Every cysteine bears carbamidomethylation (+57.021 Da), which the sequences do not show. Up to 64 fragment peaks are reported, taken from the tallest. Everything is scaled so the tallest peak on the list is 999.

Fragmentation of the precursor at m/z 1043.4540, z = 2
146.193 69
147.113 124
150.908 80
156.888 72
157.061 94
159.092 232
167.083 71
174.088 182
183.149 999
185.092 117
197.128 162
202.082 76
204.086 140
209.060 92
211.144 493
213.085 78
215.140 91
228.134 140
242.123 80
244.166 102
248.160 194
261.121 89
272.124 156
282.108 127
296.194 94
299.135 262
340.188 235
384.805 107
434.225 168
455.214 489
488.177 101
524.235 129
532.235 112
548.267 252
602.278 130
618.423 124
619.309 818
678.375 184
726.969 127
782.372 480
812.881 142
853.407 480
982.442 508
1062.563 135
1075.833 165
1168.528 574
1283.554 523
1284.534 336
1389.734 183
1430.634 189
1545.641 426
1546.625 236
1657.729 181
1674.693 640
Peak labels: y1 at 147.113, y2 at 248.160, y4 at 434.225, y5 at 548.267, y6 at 619.309, y7 at 782.372, y8 at 853.407, y9 at 982.442, y10 at 1168.528, y11 at 1283.554, y12 at 1430.634, y13 at 1545.641, y14 at 1674.693, b2 at 202.082, b3 at 299.135, y6-NH3 at 602.278, b3-NH3 at 282.108, b5-NH3 at 524.235, a2 at 174.088, internal SP-H2O at 167.083, internal PI-CO at 183.149, internal SP at 185.092, internal PI at 211.144, internal PIE at 340.188, internal PIED at 455.214, immonium W at 159.092
Proposed peptide: NSPIEDFDWEAYANGETK
Confidence in the match: 99%
Chemical formula: C92H128N22O34; Error: -1.4 ppm; Explained intensity: 71%

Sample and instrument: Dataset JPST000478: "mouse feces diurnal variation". The sample: organism: Mus musculus; material: feces. The peptides come from proteins digested with trypsin. Spectra from Q Exactive.